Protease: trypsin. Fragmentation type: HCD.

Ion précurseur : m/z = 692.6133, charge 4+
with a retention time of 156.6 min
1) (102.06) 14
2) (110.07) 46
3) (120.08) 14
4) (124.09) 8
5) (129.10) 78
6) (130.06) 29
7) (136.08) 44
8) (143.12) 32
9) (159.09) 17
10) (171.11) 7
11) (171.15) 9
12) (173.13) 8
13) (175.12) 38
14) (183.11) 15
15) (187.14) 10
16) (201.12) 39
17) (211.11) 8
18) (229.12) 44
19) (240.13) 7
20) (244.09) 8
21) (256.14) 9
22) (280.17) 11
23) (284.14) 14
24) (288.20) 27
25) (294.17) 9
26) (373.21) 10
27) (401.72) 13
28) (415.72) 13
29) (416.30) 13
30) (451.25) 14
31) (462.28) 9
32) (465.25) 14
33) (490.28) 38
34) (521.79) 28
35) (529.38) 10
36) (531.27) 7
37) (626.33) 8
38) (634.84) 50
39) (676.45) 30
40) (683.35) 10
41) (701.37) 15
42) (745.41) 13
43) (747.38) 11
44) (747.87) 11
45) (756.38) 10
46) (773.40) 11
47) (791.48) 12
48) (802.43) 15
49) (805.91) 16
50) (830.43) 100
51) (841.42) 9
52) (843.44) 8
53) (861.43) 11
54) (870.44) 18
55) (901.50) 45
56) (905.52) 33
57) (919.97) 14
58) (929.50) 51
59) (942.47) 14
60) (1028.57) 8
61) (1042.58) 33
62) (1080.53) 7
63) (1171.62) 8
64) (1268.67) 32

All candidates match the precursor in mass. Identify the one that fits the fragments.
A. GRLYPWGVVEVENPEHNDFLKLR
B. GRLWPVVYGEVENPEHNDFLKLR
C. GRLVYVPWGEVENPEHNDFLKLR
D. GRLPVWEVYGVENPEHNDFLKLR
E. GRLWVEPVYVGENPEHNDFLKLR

A - GRLYPWGVVEVENPEHNDFLKLR. Matches among the b and y ions: 24 for A, 16 for B, 16 for C, 14 for D and 13 for E.

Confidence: high
Fragment matches: imm E at 102.06; imm H at 110.07; imm F at 120.08; imm Y at 136.08; imm W at 159.09; y_1 at 175.12; int(VE-CO) at 201.12; int(VE-H2O) at 211.11; int(VE) at 229.12; int(EN) at 244.09; int(PW-CO) at 256.14; int(PW) at 284.14; y_2 at 288.20; b_5(2+) at 294.17; b_7(2+) at 415.72; y_3 at 416.30; a_4 at 462.28; b_8(2+) at 465.25; b_4 at 490.28; y_8(2+) at 521.79; y_4 at 529.38; y_10-NH3(2+) at 626.33; y_10(2+) at 634.84; y_5 at 676.45; y_11-NH3(2+) at 683.35; a_6 at 745.41; y_12-H2O(2+) at 747.38; y_12-NH3(2+) at 747.87; y_12(2+) at 756.38; b_6 at 773.40; y_6 at 791.48; a_7 at 802.43; y_13(2+) at 805.91; b_7 at 830.43; y_14-H2O(2+) at 861.43; y_14(2+) at 870.44; a_8 at 901.50; y_7 at 905.52; y_15(2+) at 919.97; b_8 at 929.50; b_9 at 1028.57; y_8 at 1042.58; y_9 at 1171.62; y_10 at 1268.67